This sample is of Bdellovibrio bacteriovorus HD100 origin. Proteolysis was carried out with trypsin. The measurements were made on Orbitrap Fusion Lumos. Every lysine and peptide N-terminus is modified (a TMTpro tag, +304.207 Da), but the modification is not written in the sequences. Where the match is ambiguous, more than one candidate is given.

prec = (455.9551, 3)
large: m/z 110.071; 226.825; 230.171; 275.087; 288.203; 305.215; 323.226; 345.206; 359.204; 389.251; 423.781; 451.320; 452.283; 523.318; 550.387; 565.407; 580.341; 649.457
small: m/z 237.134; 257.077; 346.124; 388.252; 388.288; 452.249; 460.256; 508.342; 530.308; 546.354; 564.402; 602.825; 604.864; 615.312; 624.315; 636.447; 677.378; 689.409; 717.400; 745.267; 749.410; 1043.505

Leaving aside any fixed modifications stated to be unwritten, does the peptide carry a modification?
The answer is no.

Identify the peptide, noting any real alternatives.
FAGHVVK
Estimated probability: 99%
Other possibilities: -

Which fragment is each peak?
580.341 = b3; 451.320 = y1; 110.071 = immonium H; 550.387 = y2; 359.204 = b4^2; 649.457 = y3; 523.318 = b2; 452.283 = b1; 305.215 = intact tag; 717.400 = b4; 689.409 = a4; 237.134 = internal-HV

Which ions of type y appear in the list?
y1, y2 and y3.

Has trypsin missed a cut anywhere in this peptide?
Zero missed sites.

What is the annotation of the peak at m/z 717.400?
m/z 717.400 is identified as b4, representing the first 4 residues (FAGH), charge 1+.